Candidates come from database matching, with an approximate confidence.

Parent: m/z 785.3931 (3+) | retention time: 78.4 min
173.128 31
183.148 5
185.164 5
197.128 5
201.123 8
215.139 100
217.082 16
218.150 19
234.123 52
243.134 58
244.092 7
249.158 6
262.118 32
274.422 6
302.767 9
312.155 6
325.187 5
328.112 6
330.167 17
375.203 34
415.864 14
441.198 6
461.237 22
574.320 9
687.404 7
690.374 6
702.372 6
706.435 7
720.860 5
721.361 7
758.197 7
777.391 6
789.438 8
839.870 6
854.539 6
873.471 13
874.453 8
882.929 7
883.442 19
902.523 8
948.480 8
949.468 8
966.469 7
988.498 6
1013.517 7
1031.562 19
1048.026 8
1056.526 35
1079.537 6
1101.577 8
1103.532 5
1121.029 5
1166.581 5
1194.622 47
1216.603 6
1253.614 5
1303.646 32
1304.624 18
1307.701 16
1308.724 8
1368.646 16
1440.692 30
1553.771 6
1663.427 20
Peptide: LESELQTLHSDLDE(cam)LLNEAK (high)
Mods: carbamidomethylation on E14
Theoretical neutral mass: 2353.1649 Da
Bond coverage: 15 of 19
Precursor neutral mass: 2353.157 Da
Order taken from the database: L5-T7, N17-E18, A19-K20
Fragment annotation: y2-NH3 201.123, a2 215.139, internal-ES 217.082, y2 218.150, b2 243.134, internal-NE 244.092, b3-H2O 312.155, b3 330.167, b4-H2O 441.198, y4 461.237, y5 574.320, y6 687.404, y12^2+ 720.860, y12^2+ isotope 721.361, y13^2+ 777.391, y7 873.471, y15-H2O^2+ 882.929, y15-NH3^2+ 883.442, y16^2+ 948.480, y8 988.498, y18-NH3^2+ 1048.026, y18^2+ 1056.526, y9 1101.577, y19^2+ 1121.029, y10 1216.603, b11 1253.614, y11 1303.646, y12 1440.692, y13 1553.771

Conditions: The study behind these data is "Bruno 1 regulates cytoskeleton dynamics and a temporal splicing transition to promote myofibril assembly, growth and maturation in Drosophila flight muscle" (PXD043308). The sample was taken from Drosophila melanogaster. Experimental condition: material: flight muscle. For digestion, trypsin was used. Run on Q Exactive HF, fragmented with HCD.